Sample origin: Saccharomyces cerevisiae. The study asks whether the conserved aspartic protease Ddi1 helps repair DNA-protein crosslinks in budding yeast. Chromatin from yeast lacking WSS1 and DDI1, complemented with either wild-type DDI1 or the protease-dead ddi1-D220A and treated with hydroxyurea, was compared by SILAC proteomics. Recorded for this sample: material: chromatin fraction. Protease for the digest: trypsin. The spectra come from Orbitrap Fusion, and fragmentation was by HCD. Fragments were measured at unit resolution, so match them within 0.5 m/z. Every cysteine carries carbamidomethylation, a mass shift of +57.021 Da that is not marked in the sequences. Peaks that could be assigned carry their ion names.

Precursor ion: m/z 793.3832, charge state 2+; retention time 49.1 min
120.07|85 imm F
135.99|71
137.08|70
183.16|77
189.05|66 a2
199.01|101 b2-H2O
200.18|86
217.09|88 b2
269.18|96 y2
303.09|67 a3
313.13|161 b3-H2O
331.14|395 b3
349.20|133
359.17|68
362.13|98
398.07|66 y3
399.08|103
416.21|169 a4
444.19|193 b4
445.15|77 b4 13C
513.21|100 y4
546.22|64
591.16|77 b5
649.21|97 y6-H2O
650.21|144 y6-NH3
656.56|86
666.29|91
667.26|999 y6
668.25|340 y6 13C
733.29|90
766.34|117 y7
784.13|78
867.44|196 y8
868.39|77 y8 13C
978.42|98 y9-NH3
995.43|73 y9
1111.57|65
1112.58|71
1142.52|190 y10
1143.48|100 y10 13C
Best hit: DTNIFQTVPGDENK(+8.01), probability 0.99
Chemical formula: C61[13C]6H104N16[15N]2O26
Mass error: +0.5 ppm
Intensity explained: 77%
Measured neutral mass: 1584.752 Da
Order taken from the database: D1-T2, P9-G10, N13-K14